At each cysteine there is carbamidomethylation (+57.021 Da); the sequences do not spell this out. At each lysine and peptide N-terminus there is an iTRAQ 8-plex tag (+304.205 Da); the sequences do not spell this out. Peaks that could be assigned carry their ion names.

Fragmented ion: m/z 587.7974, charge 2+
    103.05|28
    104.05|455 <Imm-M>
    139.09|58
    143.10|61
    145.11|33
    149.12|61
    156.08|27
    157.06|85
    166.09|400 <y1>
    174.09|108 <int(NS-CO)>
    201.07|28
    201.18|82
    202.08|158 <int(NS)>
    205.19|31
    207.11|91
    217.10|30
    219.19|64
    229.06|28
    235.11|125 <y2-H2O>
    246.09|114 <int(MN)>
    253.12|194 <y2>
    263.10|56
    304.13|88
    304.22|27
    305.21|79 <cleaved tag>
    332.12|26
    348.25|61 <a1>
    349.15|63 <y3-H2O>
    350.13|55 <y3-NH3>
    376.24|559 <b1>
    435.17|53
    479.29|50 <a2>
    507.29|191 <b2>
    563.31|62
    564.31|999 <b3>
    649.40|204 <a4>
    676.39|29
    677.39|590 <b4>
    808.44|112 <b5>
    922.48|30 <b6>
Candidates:
* AMGIMNSF [99%]
Molecular formula: C44[13C]7H83N12[15N]O14S2 | Precursor mass error: -2.3 ppm | Matched intensity: 81% | Cleavages seen: 7 of 7 | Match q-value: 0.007 | Source protein: Histone H2B (A0A0D5MCQ9) | Taxon: Ctenopharyngodon idella | Neutral mass: 1173.580 Da | Termini: one end was not made by the enzyme | Order not shown by the fragments: none

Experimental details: Derived from Ctenopharyngodon idella. Digested with trypsin. MS used: Q Exactive.